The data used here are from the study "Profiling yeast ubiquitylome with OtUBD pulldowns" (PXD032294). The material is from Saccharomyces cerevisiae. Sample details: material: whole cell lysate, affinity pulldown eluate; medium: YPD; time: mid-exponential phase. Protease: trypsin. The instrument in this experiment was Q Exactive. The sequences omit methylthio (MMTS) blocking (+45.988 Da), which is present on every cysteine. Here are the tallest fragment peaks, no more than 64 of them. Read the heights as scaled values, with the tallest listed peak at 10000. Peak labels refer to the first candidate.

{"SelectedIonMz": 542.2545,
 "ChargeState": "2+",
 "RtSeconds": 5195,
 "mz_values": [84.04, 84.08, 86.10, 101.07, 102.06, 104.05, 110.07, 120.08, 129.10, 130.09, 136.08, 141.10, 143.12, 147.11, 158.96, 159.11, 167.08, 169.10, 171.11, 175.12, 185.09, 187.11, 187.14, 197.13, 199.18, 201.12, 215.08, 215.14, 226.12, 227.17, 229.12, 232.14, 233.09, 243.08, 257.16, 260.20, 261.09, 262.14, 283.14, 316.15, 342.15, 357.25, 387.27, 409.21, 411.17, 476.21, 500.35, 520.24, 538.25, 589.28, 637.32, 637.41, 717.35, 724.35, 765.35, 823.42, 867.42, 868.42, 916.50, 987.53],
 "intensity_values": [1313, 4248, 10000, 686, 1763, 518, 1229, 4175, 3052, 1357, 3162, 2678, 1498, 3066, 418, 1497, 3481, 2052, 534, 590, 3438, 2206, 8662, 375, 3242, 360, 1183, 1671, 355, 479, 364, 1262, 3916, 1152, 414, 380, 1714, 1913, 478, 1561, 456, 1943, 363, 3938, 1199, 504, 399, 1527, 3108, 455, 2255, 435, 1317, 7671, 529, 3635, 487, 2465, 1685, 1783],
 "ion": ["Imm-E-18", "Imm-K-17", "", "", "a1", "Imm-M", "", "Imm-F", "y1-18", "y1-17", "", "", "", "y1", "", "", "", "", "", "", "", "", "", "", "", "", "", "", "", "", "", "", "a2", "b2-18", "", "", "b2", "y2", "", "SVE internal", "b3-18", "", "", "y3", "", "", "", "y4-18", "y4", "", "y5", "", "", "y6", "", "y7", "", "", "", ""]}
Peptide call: EMVSVEFDK
ID confidence: 99%
Modified residues: none | Molecular formula: C47H74N10O17S | Theoretical neutral mass: 1082.4954 Da | Error: -0.9 ppm | Backbone bonds with an ion: 7 of 8 | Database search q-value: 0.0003 | Protein: Acyl-CoA desaturase 1 (OLE1, P21147) | Position in protein: 60-68 | Taxon: Saccharomyces cerevisiae | Residues the ladder does not order: E1-M2